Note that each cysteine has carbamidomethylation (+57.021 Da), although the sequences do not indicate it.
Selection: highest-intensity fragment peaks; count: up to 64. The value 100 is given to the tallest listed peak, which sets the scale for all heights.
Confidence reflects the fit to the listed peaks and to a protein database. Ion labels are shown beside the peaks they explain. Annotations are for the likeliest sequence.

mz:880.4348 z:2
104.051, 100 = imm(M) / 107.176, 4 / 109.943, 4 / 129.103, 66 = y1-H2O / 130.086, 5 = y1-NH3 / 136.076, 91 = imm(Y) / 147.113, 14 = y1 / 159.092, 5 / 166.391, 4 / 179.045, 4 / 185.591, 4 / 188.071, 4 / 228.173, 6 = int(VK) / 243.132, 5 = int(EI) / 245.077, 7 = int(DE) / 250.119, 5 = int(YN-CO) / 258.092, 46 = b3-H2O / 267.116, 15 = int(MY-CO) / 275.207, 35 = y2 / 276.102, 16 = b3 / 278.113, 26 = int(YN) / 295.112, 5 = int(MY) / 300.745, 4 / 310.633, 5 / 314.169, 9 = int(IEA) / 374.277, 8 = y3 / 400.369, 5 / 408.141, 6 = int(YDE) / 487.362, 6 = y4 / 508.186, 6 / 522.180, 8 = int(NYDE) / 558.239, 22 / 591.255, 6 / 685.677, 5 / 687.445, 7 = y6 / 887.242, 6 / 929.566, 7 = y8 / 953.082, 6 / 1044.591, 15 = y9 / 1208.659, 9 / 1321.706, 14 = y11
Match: GSMYNYDEIEALVKK, probability 99%
Mods: none
Molecular formula: C78H122N18O26S
Bond coverage: 9 of 14
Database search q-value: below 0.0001
Precursor neutral mass: 1758.855 Da
Residues whose order the peaks leave open: G1-M3, N5-Y6, E8-I9, E10-A11

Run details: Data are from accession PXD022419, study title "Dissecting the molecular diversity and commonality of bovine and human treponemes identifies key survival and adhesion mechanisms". Sample conditions: material: cell pellet. The digest was prepared with trypsin. The instrument in this experiment was Q Exactive.